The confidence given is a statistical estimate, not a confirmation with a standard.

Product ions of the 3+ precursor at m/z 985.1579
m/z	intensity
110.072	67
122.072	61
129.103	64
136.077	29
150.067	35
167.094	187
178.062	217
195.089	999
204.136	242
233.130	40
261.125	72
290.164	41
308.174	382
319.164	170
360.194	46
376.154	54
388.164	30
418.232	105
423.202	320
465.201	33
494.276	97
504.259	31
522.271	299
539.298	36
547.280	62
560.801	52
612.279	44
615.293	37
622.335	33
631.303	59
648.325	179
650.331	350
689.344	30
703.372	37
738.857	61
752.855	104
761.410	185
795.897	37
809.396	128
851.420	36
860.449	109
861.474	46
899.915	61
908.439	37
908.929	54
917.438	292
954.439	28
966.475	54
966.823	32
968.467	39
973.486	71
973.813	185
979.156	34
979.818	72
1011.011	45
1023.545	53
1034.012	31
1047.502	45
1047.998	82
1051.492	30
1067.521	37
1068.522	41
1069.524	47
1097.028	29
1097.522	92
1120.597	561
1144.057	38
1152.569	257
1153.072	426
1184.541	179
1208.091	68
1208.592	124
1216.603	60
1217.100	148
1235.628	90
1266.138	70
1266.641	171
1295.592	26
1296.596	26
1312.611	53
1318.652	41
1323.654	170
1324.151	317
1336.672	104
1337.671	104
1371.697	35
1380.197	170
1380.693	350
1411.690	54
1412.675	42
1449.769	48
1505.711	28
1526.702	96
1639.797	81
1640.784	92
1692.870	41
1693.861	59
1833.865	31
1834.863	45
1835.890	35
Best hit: GHLDVQPADRGDGWLTDPYVLTEVDGK [99%]
Mods: none
Chemical formula: C130H197N35O44
Calculated mass: 2952.4254 Da
Mass error: +9.0 ppm
Precursor neutral mass: 2952.452 Da
Order taken from the database: G1-H2, P7-A8, R10-D12, G13-W14, G26-K27
Peak annotations: immonium H = 110.072 | y1-H2O = 129.103 | immonium Y = 136.077 | a2 = 167.094 | b2 = 195.089 | y2 = 204.136 | int PY-CO = 233.130 | int PY = 261.125 | b3-H2O = 290.164 | b3 = 308.174 | y3 = 319.164 | int PYV = 360.194 | int DPY = 376.154 | y4 = 418.232 | b4 = 423.202 | a5 = 494.276 | b5-H2O = 504.259 | b5 = 522.271 | y5 = 547.280 | y10^2 = 560.801 | int PADRGD = 612.279 | a6 = 622.335 | b12^2 = 631.303 | y6 = 648.325 | b6 = 650.331 | int PYVLTE = 703.372 | b14^2 = 752.855 | y7 = 761.410 | b15^2 = 809.396 | b17-H2O^2 = 908.439 | b17-NH3^2 = 908.929 | b17^2 = 917.438 | parent-H2O^3 = 979.156 | y18^2 = 1011.011 | y9 = 1023.545 | b19^2 = 1047.502 | b19^2 13C = 1047.998 | y19^2 = 1068.522 | b20^2 = 1097.028 | y10 = 1120.597 | y21-NH3^2 = 1144.057 | y21^2 = 1152.569 | y21^2 13C = 1153.072 | y22-NH3^2 = 1208.091 | y22-NH3^2 13C = 1208.592 | y22^2 = 1216.603 | y22^2 13C = 1217.100 | y11 = 1235.628 | y23^2 = 1266.138 | y23^2 13C = 1266.641 | y12-H2O = 1318.652 | y24^2 = 1323.654 | y24^2 13C = 1324.151 | y12 = 1336.672 | y12 13C = 1337.671 | y25^2 = 1380.197 | y25^2 13C = 1380.693 | y13 = 1449.769 | y15 = 1692.870 | y15 13C = 1693.861 | b17 = 1833.865 | b17 13C = 1834.863

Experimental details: Sample from Homo sapiens. MS2 fragmentation method: HCD.